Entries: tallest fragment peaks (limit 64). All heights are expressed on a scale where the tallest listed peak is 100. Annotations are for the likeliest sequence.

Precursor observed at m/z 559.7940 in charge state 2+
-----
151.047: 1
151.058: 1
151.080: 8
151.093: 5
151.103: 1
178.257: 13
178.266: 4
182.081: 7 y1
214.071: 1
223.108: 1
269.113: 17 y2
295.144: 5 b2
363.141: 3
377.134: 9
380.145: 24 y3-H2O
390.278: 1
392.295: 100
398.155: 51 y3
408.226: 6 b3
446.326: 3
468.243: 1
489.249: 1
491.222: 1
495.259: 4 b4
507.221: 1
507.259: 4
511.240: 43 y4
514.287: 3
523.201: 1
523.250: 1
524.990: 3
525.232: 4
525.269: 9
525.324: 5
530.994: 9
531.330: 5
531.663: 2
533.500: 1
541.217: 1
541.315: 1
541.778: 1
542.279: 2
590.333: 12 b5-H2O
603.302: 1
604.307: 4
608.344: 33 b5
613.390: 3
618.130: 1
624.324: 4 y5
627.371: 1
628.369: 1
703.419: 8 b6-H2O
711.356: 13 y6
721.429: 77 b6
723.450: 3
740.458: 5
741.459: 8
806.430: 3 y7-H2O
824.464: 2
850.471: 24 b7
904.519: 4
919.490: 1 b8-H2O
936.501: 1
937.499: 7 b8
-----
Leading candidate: FFISLLESY, probability 99%
Calculated mass: 1117.5696 Da
Error: +3.5 ppm
Bonds covered: 7 of 8
Protein: THO complex subunit 2 (THOC2, Q8NI27)
Location: 227-235
Taxon: Homo sapiens
Measured neutral mass: 1117.573 Da

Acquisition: Organism: Homo sapiens. The peptides under study were measured in the absence of a protease digestion step. Instrument used: Orbitrap Fusion Lumos. Fragmentation used: CID.